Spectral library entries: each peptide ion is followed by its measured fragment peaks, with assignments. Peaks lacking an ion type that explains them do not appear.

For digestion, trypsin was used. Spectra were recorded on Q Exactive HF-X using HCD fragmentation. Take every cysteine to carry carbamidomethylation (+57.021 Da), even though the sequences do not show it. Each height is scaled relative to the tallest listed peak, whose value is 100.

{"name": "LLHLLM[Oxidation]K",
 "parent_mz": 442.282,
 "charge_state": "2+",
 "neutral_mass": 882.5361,
 "msms": [[110.073, 65, "H immonium"], [129.104, 59, "y1-H2O"], [130.088, 19, "y1-NH3"], [147.115, 36, "y1"], [199.183, 72, "a2"], [227.178, 22, "b2"], [230.153, 7, "y2-CH4SO"], [294.152, 15, "y2"], [297.196, 44, "y5-CH4SO^2+"], [329.195, 100, "y5^2+"], [343.239, 10, "y3-CH4SO"], [346.227, 13, "b3-H2O"], [364.239, 39, "b3"], [385.738, 23, "y6^2+"], [407.236, 22, "y3"], [410.283, 14, "precursor-CH4SO^2+"], [456.324, 15, "y4-CH4SO"], [477.325, 11, "b4"], [511.275, 8, "internal HLLM[Oxidation]"], [520.323, 23, "y4"], [590.408, 8, "b5"], [593.387, 24, "y5-CH4SO"], [657.383, 39, "y5"]]}
Match probability: 99%

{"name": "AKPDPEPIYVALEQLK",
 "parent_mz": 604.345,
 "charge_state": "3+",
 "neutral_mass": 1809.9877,
 "msms": [[129.104, 75, "y1-H2O"], [136.078, 100, "Y immonium"], [143.120, 27, "internal VA-CO"], [147.115, 16, "y1"], [171.115, 8, "internal VA"], [183.152, 15, "internal PI-CO"], [200.142, 22, "b2"], [211.147, 9, "internal PI"], [213.089, 8, "internal PD"], [215.141, 8, "internal LE-CO"], [227.106, 11, "internal PE"], [235.147, 26, "internal YV-CO"], [243.137, 11, "internal LE"], [258.112, 10, "internal EQ"], [260.200, 9, "y2"], [263.142, 10, "internal YV"], [324.159, 8, "internal PEP"], [368.192, 18, "b7^2+"], [371.236, 7, "y3-NH3"], [388.261, 10, "y3"], [412.224, 9, "b4"], [439.190, 15, "internal PDPE"], [442.236, 9, "internal ALEQ"], [506.268, 7, "b9^2+"], [517.305, 25, "y4"], [630.391, 48, "y5"], [638.323, 40, "b6"], [649.331, 8, "internal PDPEPI"], [701.429, 91, "y6"], [735.379, 8, "b7"], [797.933, 12, "y14-NH3^2+"], [800.499, 39, "y7"], [848.463, 47, "b8"], [963.565, 31, "y8"], [1011.529, 32, "b9"]]}
Match probability: 99%